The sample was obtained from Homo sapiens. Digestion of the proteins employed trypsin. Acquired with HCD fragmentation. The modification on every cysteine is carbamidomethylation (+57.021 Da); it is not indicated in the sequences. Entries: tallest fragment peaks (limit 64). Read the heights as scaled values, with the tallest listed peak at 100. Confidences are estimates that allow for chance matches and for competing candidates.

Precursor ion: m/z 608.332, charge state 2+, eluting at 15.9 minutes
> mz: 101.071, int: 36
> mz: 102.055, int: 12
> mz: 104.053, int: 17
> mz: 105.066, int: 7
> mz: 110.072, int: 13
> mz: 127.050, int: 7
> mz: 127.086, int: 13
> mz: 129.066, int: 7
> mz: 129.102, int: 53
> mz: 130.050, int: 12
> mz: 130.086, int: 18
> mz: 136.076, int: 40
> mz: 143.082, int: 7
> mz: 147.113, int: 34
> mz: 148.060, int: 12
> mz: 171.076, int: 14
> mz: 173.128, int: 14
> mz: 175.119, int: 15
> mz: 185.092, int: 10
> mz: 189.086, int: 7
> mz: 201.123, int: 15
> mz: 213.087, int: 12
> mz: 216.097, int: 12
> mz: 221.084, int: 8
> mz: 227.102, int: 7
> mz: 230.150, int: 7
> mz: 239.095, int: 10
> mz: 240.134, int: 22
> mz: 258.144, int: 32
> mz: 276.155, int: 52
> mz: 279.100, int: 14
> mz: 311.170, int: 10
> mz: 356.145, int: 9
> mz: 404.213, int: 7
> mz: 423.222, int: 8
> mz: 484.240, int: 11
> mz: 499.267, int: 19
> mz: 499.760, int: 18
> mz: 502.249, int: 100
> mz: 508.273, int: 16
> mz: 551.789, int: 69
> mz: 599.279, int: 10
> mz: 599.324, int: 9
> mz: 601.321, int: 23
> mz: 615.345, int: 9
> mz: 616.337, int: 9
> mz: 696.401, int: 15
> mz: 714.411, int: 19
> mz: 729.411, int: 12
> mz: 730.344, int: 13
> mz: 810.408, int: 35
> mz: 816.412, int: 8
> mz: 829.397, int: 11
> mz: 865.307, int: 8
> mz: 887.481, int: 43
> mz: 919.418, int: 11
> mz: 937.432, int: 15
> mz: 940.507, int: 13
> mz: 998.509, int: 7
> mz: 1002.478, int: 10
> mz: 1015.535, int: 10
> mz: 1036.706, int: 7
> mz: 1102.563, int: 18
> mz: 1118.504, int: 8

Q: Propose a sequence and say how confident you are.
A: ISQGTKVPEEK
ID confidence: 0.99

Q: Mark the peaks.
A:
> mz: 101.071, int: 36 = imm(Q)
> mz: 102.055, int: 12 = imm(E)
> mz: 104.053, int: 17 = unknown
> mz: 105.066, int: 7 = unknown
> mz: 110.072, int: 13 = unknown
> mz: 127.050, int: 7 = unknown
> mz: 127.086, int: 13 = unknown
> mz: 129.066, int: 7 = unknown
> mz: 129.102, int: 53 = y1-H2O
> mz: 130.050, int: 12 = unknown
> mz: 130.086, int: 18 = y1-NH3
> mz: 136.076, int: 40 = unknown
> mz: 143.082, int: 7 = unknown
> mz: 147.113, int: 34 = y1
> mz: 148.060, int: 12 = unknown
> mz: 171.076, int: 14 = unknown
> mz: 173.128, int: 14 = a2
> mz: 175.119, int: 15 = unknown
> mz: 185.092, int: 10 = unknown
> mz: 189.086, int: 7 = unknown
> mz: 201.123, int: 15 = b2
> mz: 213.087, int: 12 = unknown
> mz: 216.097, int: 12 = int. SQ
> mz: 221.084, int: 8 = unknown
> mz: 227.102, int: 7 = int. PE
> mz: 230.150, int: 7 = int. TK
> mz: 239.095, int: 10 = unknown
> mz: 240.134, int: 22 = unknown
> mz: 258.144, int: 32 = y2-H2O
> mz: 276.155, int: 52 = y2
> mz: 279.100, int: 14 = unknown
> mz: 311.170, int: 10 = b3-H2O
> mz: 356.145, int: 9 = int. PEE
> mz: 404.213, int: 7 = unknown
> mz: 423.222, int: 8 = unknown
> mz: 484.240, int: 11 = y4-H2O
> mz: 499.267, int: 19 = y9-H2O^2+
> mz: 499.760, int: 18 = y9-NH3^2+
> mz: 502.249, int: 100 = y4
> mz: 508.273, int: 16 = y9^2+
> mz: 551.789, int: 69 = y10^2+
> mz: 599.279, int: 10 = unknown
> mz: 599.324, int: 9 = parent-H2O^2+
> mz: 601.321, int: 23 = y5
> mz: 615.345, int: 9 = b6
> mz: 616.337, int: 9 = unknown
> mz: 696.401, int: 15 = b7-H2O
> mz: 714.411, int: 19 = b7
> mz: 729.411, int: 12 = y6
> mz: 730.344, int: 13 = unknown
> mz: 810.408, int: 35 = unknown
> mz: 816.412, int: 8 = unknown
> mz: 829.397, int: 11 = unknown
> mz: 865.307, int: 8 = unknown
> mz: 887.481, int: 43 = y8
> mz: 919.418, int: 11 = unknown
> mz: 937.432, int: 15 = unknown
> mz: 940.507, int: 13 = b9
> mz: 998.509, int: 7 = y9-NH3
> mz: 1002.478, int: 10 = unknown
> mz: 1015.535, int: 10 = y9
> mz: 1036.706, int: 7 = unknown
> mz: 1102.563, int: 18 = y10
> mz: 1118.504, int: 8 = unknown

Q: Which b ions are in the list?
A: b2, b6, b7 and b9.